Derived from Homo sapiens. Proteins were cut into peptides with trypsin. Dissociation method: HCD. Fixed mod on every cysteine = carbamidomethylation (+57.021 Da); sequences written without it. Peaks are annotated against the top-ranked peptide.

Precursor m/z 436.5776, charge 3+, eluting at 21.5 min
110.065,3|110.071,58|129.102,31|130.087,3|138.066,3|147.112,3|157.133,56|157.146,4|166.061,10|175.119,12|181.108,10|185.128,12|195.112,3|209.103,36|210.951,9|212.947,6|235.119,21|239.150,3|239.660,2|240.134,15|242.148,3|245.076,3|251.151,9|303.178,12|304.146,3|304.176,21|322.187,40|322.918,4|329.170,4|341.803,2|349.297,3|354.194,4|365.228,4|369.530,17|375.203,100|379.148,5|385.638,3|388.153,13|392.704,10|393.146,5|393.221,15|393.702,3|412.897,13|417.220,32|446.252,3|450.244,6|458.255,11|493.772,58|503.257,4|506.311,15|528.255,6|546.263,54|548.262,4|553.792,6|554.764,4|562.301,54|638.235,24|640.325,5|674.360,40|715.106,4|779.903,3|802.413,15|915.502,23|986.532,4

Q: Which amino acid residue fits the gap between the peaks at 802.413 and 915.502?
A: The residue mass of leucine or isoleucine (L/I) is 113.084, which matches the gap of 113.089.

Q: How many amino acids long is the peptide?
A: A total of 11 residues.

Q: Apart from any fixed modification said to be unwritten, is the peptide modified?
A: Modifications to report: none.

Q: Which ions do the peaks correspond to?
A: {"175.119": "y1", "303.178": "y2", "417.220": "y3", "546.263": "y4", "674.360": "y5", "802.413": "y6", "915.502": "y7", "458.255": "y7^2+", "986.532": "y8", "493.772": "y8^2+", "562.301": "y9^2+", "375.203": "y9^3+", "412.897": "y10^3+", "185.128": "b2", "322.187": "b3", "393.221": "b4", "506.311": "b5", "446.252": "b8^2+", "528.255": "y4-H2O", "329.170": "y5-NH3^2+", "392.704": "y6-H2O^2+", "553.792": "y9-NH3^2+", "304.176": "b3-H2O", "157.133": "a2", "365.228": "a4", "181.108": "internal HA-CO", "209.103": "internal HA", "242.148": "internal LQ", "251.151": "internal LH", "450.244": "internal HALQ", "110.071": "Imm-H"}

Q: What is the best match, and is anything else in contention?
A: ALHALQKENQR
Assignment confidence: near certain, 99%